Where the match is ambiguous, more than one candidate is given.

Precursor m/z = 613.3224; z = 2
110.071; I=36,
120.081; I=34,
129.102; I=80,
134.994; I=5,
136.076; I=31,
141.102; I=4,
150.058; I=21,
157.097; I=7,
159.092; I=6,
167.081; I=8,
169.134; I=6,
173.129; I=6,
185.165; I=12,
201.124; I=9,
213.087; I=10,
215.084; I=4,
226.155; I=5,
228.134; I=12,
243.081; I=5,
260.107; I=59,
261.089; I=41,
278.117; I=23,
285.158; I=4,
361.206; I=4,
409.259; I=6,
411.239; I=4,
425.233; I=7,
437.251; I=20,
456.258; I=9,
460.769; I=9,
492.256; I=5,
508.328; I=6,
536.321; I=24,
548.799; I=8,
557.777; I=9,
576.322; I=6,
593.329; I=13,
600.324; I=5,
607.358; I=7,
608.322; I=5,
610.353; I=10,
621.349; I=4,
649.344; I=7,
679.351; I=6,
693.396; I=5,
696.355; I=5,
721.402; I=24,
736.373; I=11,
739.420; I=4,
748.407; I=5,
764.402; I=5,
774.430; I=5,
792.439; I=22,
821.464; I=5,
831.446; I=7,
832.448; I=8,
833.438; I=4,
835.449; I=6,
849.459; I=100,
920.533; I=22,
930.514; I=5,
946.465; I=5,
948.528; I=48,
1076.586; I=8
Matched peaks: 150.058 y(1), 278.117 y(2), 201.124 b(2), 437.251 b(4), 536.321 b(5), 721.402 b(7), 361.206 b(7) 2+, 792.439 b(8), 849.459 b(9), 425.233 b(9) 2+, 948.528 b(10), 1076.586 b(11), 260.107 y(2)-H2O, 261.089 y(2)-NH3, 774.430 b(8)-H2O, 831.446 b(9)-H2O, 930.514 b(10)-H2O, 173.129 a(2), 409.259 a(4), 508.328 a(5), 821.464 a(9), 920.533 a(10), 129.102 int VG-CO, 157.097 int VG, 228.134 int VQ, 285.158 int VGQ, 110.071 immonium H
Peptide call: ISVHVGQAGVQM
Certainty: near certain, 99%
Competing matches: n/a
Precursor error: +1.4 ppm
Intensity explained: 67%
Bond coverage: 8 of 11
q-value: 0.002
Protein's organism: Homo sapiens
Precursor neutral mass: 1224.630 Da
Order not fixed by the main ion series: I1-S2, V3-H4, G6-Q7

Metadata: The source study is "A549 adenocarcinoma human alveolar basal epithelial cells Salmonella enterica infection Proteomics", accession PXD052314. Organisms in this study: Escherichia coli and Homo sapiens. Recorded for this sample: strain: A549; material: cells. The peptides were analyzed without enzymatic digestion. Fragmentation was carried out by HCD, with Orbitrap Exploris 480 as the instrument.